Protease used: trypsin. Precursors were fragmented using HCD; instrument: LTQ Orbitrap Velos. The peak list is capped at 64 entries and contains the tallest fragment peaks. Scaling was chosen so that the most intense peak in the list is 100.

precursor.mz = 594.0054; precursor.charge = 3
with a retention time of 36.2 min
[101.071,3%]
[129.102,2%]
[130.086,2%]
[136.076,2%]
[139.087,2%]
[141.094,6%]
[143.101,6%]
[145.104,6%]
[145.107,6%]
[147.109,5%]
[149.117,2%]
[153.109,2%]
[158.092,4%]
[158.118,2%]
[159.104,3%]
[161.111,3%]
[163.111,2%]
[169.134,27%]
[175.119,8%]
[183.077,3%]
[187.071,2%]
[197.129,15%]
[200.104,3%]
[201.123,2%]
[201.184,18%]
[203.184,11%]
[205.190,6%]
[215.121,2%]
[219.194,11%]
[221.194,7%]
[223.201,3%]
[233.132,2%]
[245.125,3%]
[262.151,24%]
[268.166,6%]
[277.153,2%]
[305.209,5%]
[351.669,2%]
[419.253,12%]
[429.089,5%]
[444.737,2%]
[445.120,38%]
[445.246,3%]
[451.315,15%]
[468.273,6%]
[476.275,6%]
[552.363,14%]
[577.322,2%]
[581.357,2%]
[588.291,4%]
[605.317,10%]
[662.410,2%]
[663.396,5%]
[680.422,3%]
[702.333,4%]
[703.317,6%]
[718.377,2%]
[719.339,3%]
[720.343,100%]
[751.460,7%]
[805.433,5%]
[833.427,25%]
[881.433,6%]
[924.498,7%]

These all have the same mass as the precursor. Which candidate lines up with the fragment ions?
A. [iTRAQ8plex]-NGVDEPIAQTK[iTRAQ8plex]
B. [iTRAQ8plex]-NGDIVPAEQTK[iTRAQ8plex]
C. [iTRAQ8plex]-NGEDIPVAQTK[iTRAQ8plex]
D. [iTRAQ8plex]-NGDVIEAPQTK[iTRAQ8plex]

[iTRAQ8plex]-NGEDIPVAQTK[iTRAQ8plex], option C.

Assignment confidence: 0.99
Marked peaks: immonium Q at 101.071, internal PV-CO at 169.134, internal GE at 187.071, internal PV at 197.129, internal AQ at 200.104, internal PVA at 268.166, intact tag at 305.209, b1 at 419.253, y1 at 451.315, b2 at 476.275, y2 at 552.363, a3 at 577.322, b3-NH3 at 588.291, b3 at 605.317, y3-H2O at 662.410, y3-NH3 at 663.396, y3 at 680.422, b4-H2O at 702.333, b4-NH3 at 703.317, b4 at 720.343, y4 at 751.460, a5 at 805.433, b5 at 833.427